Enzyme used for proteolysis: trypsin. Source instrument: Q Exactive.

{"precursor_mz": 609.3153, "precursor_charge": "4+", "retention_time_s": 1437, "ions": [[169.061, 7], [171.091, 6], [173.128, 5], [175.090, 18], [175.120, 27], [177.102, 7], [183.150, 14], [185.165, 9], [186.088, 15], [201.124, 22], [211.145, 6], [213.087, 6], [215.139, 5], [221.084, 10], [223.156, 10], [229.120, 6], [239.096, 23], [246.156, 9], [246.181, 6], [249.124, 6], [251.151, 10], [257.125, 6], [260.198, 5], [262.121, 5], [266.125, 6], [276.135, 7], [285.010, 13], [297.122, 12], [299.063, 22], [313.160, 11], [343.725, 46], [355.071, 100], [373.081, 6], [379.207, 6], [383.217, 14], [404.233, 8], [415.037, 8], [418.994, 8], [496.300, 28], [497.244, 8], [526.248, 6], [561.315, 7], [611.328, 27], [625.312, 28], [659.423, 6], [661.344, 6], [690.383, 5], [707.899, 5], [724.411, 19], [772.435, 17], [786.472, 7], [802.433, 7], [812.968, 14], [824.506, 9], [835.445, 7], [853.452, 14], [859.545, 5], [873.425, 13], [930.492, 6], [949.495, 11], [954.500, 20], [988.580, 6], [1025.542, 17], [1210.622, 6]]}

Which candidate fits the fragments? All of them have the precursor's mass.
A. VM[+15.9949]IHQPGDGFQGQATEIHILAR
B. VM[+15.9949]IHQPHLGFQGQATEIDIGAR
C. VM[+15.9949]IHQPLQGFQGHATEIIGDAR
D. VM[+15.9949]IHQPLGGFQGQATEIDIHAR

D = VM[+15.9949]IHQPLGGFQGQATEIDIHAR. Matched fragment ions of the b and y series: 5 for A, 5 for B, 6 for C and 14 for D.

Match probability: 99%
Peak labels: 175.12 y1; 246.16 y2; 257.13 int. GQA; 262.12 int. GGF; 313.16 b5++; 379.21 int. IHQ; 383.22 y3; 496.30 y4; 526.25 int. M[+15.9949]IHQ; 561.32 b5-CH4SO; 611.33 y5; 625.31 b5; 724.41 y6; 835.45 b7; 853.45 y7; 949.50 b9; 954.50 y8; 1025.54 y9; 1210.62 y11